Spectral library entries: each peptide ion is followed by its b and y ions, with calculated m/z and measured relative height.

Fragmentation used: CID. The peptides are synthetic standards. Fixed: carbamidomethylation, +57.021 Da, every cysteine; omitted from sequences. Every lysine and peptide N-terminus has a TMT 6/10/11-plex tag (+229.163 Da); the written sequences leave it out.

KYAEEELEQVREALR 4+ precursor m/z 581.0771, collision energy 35
175.119=8 "y1"
288.203=4 "y2"
294.218=9 "b1++"
359.240=11 "y3"
372.230=4 "y6++"
375.749=9 "b2++"
411.268=11 "b3++"
436.259=25 "y7++"
475.789=21 "b4++"
488.283=11 "y4"
500.780=2 "y8++"
540.310=40 "b5++"
557.322=43 "y9++"
587.428=2 "b1"
604.832=100 "b6++"
612.009=15 "b11+++"
621.844=13 "y10++"
655.023=36 "b12+++"
661.374=45 "b7++"
678.702=74 "b13+++"
686.365=17 "y11++"
716.396=23 "b14+++"
725.895=62 "b8++"
750.886=15 "y12++"
786.405=15 "y13++"
789.924=19 "b9++"
839.459=2 "b10++"
867.936=21 "y14++"
982.030=6 "b12++"
1017.549=9 "b13++"

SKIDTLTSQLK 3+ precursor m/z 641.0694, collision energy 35
337.734=2 "b2++"
376.276=11 "y1"
394.276=3 "b3++"
403.253=1 "y5++"
451.789=100 "b4++"
489.360=13 "y2"
502.313=9 "b5++"
558.855=10 "b6++"
609.379=6 "b7++"
617.418=6 "y3"
652.895=5 "b8++"
704.450=14 "y4"
716.924=9 "b9++"
773.466=5 "b10++"
787.544=1 "b3"
805.498=12 "y5"
902.571=2 "b4"
918.582=2 "y6"
1003.619=1 "b5"
1019.630=20 "y7"
1116.703=2 "b6"
1134.657=1 "y8"

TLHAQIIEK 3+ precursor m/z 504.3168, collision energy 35
291.184=10 "b3++"
309.705=1 "y3++"
326.703=7 "b4++"
376.276=27 "y1"
390.732=100 "b5++"
430.276=2 "y5++"
444.302=4 "b2"
447.274=92 "b6++"
465.795=2 "y6++"
568.337=13 "b8++"
581.361=12 "b3"
618.402=47 "y3"
652.398=10 "b4"
731.486=17 "y4"
780.457=2 "b5"
859.545=1 "y5"

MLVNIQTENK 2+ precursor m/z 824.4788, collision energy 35
361.211=51 "b1"
376.276=26 "y1"
474.295=86 "b2"
490.319=43 "y2"
573.363=70 "b3"
587.835=3 "y8++"
619.361=24 "y3"
644.377=3 "y9++"
687.406=67 "b4"
720.409=49 "y4"
800.490=67 "b5"
848.468=51 "y5"
928.549=31 "b6"
961.552=34 "y6"
1029.596=12 "b7"
1075.594=100 "y7"
1158.639=29 "b8"
1174.663=54 "y8"
1272.682=22 "b9"
1287.747=40 "y9"

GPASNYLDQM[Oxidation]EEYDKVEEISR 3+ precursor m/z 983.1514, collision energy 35
504.278=10 "y4"
545.327=100 "y7++"
748.893=20 "y10++"
932.504=20 "b7"
950.962=40 "y13++"
1047.531=60 "b8"
1222.588=10 "b17++"
1387.168=20 "b20++"
1858.800=10 "b14"

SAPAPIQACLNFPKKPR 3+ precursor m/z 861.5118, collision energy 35
272.172=4 "y2"
315.218=4 "y3++"
317.202=20 "b1"
388.239=27 "b2"
542.374=29 "y5++"
556.329=45 "b4"
615.908=31 "y6++"
629.430=10 "y3"
653.382=6 "b5"
672.929=22 "y7++"
729.471=12 "y8++"
766.466=22 "b6"
809.487=82 "y9++"
845.005=45 "y10++"
894.525=18 "b7"
909.035=22 "y11++"
965.562=18 "b8"
977.553=16 "b14++"
986.688=10 "y4"
1014.103=69 "y13++"
1049.622=12 "y14++"
1083.740=47 "y5"
1098.148=100 "y15++"
1125.592=14 "b9"
1133.667=53 "y16++"
1156.182=27 "b15++"
1204.708=29 "b16++"
1230.809=8 "y6"
1238.677=4 "b10"
1344.852=14 "y7"
1352.719=10 "b11"
1457.936=4 "y8"
1499.788=6 "b12"
1617.966=6 "y9"
1689.003=6 "y10"

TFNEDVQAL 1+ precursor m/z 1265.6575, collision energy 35
478.286=3 "b2"
592.329=6 "b3"
721.372=13 "b4"
836.399=100 "b5"
935.447=47 "y8"
1063.526=76 "b7"
1134.563=68 "b8"

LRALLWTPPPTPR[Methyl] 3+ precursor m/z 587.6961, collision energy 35
189.135=5 "y1"
242.648=6 "y4++"
250.181=2 "b2++"
286.187=5 "y2"
291.174=33 "y5++"
339.700=48 "y6++"
342.242=4 "b4++"
343.254=3 "b1"
387.235=2 "y3"
390.224=4 "y7++"
398.784=8 "b5++"
483.264=4 "y8++"
484.288=39 "y4"
491.824=46 "b6++"
499.355=1 "b2"
539.806=3 "y9++"
542.347=71 "b7++"
570.393=15 "b3"
581.341=53 "y5"
631.866=3 "y11++"
639.400=7 "b9++"
678.393=100 "y6"
683.477=3 "b4"
687.927=3 "b10++"
709.917=1 "y12++"
738.450=20 "b11++"
779.441=25 "y7"
786.977=5 "b12++"
796.561=13 "b5"
965.520=6 "y8"
982.640=11 "b6"
1083.688=29 "b7"

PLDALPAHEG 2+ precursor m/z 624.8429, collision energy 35
342.141=16 "y3"
413.178=2 "y4"
440.307=2 "b2"
510.231=36 "y5"
522.806=57 "b8++"
555.334=35 "b3"
587.327=100 "b9++"
694.352=14 "y7"
739.455=68 "b5"
836.508=3 "b6"
907.545=45 "b7"
1044.604=2 "b8"